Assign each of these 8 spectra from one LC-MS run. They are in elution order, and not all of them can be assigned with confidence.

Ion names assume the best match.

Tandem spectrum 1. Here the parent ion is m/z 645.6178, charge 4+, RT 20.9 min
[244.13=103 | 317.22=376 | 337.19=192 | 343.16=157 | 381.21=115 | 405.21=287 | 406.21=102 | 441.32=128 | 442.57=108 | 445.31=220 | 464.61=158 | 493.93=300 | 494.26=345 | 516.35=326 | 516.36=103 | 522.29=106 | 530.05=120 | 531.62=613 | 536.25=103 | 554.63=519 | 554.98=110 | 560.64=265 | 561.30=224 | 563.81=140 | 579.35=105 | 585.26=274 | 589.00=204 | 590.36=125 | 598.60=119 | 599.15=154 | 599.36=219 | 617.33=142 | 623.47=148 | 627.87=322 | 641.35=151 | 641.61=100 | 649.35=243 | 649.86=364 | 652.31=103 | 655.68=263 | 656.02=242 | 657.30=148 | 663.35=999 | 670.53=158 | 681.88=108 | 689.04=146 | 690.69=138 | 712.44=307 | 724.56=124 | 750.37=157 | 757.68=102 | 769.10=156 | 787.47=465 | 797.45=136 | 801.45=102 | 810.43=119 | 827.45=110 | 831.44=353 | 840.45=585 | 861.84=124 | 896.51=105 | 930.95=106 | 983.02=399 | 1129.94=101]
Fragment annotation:
317.22 y3
343.16 internal GDVA
441.32 internal AKKL
442.57 b11^3
445.31 y4
464.61 y14^3
493.93 b13^3
494.26 b13^3 iso1
516.35 y5
531.62 b14^3
536.25 b4
560.64 b15^3
579.35 y12^2
617.33 b17^3
627.87 y13^2
641.35 p-NH3^4
655.68 b18^3
663.35 b11^2
712.44 y7-H2O
787.47 y8
831.44 b15-H2O^2
840.45 b15^2
983.02 b18^2
Candidate: SEYRPKIKGEHPGLSIGDVAKKLG
ID confidence: 0.99
Backbone bonds with an ion: 13 of 23
Order not shown by the fragments: S1-R4, P5-E10, K22-G24

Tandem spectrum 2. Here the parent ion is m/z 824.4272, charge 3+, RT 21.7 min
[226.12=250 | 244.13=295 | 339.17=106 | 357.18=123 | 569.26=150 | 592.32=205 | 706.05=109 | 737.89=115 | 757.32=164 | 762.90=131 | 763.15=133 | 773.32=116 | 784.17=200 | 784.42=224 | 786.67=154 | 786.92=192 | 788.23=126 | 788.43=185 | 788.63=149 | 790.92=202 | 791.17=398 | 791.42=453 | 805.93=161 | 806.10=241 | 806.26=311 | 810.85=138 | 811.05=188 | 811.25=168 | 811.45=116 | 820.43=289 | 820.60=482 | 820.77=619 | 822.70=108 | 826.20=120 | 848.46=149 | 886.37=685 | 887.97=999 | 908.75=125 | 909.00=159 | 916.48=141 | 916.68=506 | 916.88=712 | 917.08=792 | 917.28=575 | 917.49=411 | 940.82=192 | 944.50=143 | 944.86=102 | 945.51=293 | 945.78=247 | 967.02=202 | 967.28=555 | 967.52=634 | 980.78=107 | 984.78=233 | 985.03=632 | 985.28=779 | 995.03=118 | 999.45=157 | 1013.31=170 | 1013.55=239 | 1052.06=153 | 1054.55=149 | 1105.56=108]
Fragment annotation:
848.46 y7
887.97 y15^2
944.50 y16^2
995.03 y17^2
1052.06 y18^2
1105.56 y9
Candidate: (pyro)-QEKNTLPTKETIEQEKRSEIS
ID confidence: 0.90
Backbone bonds with an ion: 6 of 20
Order not shown by the fragments: Q1-K3, P7-I12, E13-Q14, E15-S21

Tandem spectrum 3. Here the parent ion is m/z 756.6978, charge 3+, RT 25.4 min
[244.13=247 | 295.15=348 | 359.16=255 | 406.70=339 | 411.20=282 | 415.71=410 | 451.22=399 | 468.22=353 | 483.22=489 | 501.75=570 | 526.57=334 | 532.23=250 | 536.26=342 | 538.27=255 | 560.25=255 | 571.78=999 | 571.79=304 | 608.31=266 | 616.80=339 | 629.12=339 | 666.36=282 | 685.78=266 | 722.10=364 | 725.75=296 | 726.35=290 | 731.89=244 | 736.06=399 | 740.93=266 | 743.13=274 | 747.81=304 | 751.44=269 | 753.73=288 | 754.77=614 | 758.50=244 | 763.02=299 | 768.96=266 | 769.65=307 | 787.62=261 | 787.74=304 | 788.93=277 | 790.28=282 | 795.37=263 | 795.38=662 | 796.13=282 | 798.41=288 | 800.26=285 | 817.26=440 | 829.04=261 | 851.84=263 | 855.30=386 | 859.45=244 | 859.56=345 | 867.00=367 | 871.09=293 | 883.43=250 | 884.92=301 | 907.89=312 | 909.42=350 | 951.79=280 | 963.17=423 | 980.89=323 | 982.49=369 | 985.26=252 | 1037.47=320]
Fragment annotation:
244.13 b3
411.20 b5-H2O
483.22 b6-NH3
560.25 y5-NH3
795.38 y7
883.43 b11-H2O
884.92 y18^2
909.42 y8
1037.47 y9
Candidate: TAAANAASTAATSAAQNAFKGNQM
ID confidence: 0.60

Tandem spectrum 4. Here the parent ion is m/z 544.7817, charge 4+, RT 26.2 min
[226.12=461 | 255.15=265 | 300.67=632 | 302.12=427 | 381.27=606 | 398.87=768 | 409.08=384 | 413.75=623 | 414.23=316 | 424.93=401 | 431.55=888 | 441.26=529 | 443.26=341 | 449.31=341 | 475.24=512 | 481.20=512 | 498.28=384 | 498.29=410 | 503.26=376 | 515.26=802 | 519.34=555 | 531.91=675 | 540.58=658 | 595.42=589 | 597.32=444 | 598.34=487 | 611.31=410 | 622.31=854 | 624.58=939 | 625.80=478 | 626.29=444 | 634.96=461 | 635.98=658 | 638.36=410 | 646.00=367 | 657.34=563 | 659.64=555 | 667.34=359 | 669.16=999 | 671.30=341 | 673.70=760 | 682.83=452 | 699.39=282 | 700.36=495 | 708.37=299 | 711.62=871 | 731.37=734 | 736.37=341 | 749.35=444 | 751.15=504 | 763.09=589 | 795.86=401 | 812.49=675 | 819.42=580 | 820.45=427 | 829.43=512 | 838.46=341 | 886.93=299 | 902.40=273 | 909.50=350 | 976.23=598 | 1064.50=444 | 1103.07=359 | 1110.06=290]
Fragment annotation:
255.15 y2
475.24 y8^2
598.34 y5
625.80 y10^2
699.39 y6
700.36 b7
909.50 b9-NH3
1064.50 y9
Candidate: ASQDGKLIIWDSYTTNKVH
ID confidence: 0.90
Backbone bonds with an ion: 7 of 18
Order not shown by the fragments: A1-L7, S12-Y13, T15-K17, V18-H19

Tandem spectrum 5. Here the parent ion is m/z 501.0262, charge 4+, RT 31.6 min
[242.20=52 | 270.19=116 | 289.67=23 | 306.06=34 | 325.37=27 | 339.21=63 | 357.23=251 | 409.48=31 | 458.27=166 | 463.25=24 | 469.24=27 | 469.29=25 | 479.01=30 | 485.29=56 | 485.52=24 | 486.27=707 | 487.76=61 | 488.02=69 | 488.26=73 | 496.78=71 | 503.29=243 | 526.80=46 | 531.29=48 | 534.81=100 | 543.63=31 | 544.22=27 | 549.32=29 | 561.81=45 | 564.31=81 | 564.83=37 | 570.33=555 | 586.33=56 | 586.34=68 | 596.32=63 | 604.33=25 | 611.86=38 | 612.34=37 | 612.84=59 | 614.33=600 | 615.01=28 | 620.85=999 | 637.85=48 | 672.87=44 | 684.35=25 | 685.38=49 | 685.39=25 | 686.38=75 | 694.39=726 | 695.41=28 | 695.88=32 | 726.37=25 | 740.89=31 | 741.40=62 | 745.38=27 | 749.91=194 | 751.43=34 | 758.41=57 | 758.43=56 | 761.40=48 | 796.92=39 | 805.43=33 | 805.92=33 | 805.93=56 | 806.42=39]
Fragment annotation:
242.20 a2
270.19 b2
339.21 b3-H2O
357.23 b3
458.27 a4
463.25 y11^3
469.24 b4-NH3
469.29 y7^2
486.27 b4
496.78 p-NH3^4
534.81 y8^2
561.81 y9-NH3^2
570.33 y9^2
586.33 a5
596.32 b5-H2O
611.86 y10-H2O^2
612.34 y10-NH3^2
614.33 b5
620.85 y10^2
684.35 b11^2
685.38 y11-H2O^2
694.39 y11^2
749.91 y12-NH3^2
758.41 y12^2
761.40 b6
Candidate: RISEQFTAMFRRKAFL
ID confidence: 0.99
Backbone bonds with an ion: 9 of 15
Order not shown by the fragments: R1-I2, F10-R11, R12-L16

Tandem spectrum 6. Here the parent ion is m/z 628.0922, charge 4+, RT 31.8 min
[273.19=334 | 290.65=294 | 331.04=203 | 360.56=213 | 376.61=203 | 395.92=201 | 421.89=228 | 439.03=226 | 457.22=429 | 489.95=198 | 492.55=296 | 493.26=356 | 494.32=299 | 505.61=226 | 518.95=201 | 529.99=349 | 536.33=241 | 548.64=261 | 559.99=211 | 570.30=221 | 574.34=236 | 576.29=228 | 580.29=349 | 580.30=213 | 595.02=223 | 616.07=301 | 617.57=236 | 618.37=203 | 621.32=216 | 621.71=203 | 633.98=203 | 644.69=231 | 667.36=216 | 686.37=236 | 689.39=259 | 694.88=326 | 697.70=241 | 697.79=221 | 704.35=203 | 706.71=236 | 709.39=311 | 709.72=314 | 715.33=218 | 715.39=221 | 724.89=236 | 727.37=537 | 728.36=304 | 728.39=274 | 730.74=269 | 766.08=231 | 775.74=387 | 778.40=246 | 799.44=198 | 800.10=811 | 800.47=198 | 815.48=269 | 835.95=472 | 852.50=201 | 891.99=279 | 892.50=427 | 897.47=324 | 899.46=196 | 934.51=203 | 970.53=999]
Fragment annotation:
290.65 y6^2
457.22 internal AAQW
493.26 y5
570.30 b5
580.29 y6
667.36 b6
727.37 y7
775.74 y21^3
891.99 b16^2
897.47 y9
970.53 y18^2
Candidate: LAAQWPTHVKHFPVGLFSGSKTT
ID confidence: 0.90
Backbone bonds with an ion: 7 of 22
Order not shown by the fragments: L1-A2, A3-W5, T7-V14, G15-L16, G19-T23

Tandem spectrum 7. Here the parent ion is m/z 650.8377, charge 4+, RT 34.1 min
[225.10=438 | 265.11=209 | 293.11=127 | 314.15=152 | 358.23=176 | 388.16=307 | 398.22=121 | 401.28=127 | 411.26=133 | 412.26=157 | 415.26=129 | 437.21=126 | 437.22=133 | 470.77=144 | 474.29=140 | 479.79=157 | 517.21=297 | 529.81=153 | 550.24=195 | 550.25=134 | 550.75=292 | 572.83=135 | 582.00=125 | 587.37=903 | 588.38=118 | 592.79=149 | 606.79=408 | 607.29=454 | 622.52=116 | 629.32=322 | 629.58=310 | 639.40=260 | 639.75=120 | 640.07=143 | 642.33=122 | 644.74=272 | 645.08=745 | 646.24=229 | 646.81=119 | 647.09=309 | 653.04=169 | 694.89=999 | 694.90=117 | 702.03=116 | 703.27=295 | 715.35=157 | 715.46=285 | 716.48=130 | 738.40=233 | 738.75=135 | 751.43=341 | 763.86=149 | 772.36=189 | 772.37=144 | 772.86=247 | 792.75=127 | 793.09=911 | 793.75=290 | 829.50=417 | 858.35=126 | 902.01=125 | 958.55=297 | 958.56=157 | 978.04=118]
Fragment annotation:
225.10 b2
293.11 internal YE
358.23 y5^2
388.16 b3
401.28 y3
415.26 y6^2
437.21 b12^3
470.77 y7-H2O^2
517.21 b4
550.25 b10^2
572.83 y9^2
582.00 y14^3
587.37 y4
606.79 b11^2
607.29 b11^2 iso1
646.24 b5
694.89 y11^2
703.27 b6
715.46 y5
738.40 y19^3
751.43 y12^2
763.86 b14-NH3^2
772.36 b14^2
772.86 b14^2 iso1
792.75 y20^3
829.50 y6
958.55 y7
978.04 y17^2
Candidate: SHYEEGPGKNLPFSVENKWRLL
ID confidence: 0.99
Backbone bonds with an ion: 16 of 21
Order not shown by the fragments: S1-H2, P7-G8, K9-N10, R20-L22

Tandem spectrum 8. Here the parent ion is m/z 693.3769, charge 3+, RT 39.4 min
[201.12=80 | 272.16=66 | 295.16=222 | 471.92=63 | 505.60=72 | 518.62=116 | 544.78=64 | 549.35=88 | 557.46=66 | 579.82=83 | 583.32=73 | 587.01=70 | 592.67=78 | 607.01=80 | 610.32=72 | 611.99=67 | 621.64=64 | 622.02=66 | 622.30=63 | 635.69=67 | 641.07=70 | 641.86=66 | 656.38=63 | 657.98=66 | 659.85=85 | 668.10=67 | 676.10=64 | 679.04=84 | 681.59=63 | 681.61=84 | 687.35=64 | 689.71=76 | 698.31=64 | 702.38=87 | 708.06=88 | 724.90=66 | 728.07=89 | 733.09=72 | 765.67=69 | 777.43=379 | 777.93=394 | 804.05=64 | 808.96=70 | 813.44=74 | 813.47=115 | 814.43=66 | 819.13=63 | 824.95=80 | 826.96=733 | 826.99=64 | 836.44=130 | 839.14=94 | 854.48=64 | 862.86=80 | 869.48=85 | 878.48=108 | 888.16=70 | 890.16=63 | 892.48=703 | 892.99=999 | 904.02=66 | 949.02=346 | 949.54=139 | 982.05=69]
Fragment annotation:
201.12 b2
272.16 b3
295.16 y2
777.43 b14^2
777.93 b14^2 iso1
826.96 b15^2
892.48 b16^2
892.99 b16^2 iso1
949.02 b17^2
Candidate: SLAMTKPDRQLIAQVMLY
ID confidence: 0.90
Backbone bonds with an ion: 6 of 17
Order not shown by the fragments: S1-L2, M4-Q14

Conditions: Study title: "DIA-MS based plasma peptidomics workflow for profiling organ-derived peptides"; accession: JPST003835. The sample was sourced from Mus musculus. The sample: material: hippocampus; extract: endogenous peptide extract. The workflow contained no protease digestion step. Acquired on timsTOF HT.